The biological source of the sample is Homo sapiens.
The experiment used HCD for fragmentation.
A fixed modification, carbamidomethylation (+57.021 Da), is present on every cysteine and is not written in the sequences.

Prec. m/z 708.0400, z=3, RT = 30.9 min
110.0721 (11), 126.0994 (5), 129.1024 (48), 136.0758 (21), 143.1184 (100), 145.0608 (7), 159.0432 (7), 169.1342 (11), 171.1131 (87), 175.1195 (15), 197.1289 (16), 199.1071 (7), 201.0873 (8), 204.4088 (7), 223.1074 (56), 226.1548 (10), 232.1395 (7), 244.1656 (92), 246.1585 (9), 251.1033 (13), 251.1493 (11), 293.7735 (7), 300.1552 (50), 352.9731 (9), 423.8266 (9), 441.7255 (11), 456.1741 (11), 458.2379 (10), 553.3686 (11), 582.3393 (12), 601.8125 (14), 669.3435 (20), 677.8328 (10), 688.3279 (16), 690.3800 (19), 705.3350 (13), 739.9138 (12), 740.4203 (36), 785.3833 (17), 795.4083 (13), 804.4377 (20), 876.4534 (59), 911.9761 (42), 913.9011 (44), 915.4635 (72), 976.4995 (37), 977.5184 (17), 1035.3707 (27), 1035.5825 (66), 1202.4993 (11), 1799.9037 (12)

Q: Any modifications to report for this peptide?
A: Modifications to report: none.

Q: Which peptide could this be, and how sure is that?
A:
* AVEAGSEVSEKPGQEAPVLPK (confidence 99%)

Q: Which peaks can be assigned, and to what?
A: y1-H2O (129.1024) | a2 (143.1184) | internal GS (145.0608) | internal PV-CO (169.1342) | b2 (171.1131) | internal PV (197.1289) | internal EA (201.0873) | y2-H2O (226.1548) | y2 (244.1656) | b3 (300.1552) | y5 (553.3686) | y11++ (582.3393) | y13++ (690.3800) | y14++ (739.9138) | b16++ (785.3833) | y15++ (804.4377) | y17++ (876.4534) | y18++ (911.9761) | y19++ (976.4995) | y10 (1035.5825)

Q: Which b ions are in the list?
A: b2, b3 and b16.

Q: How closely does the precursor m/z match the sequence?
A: A theoretical m/z of 708.0391 puts the error at +1.3 ppm.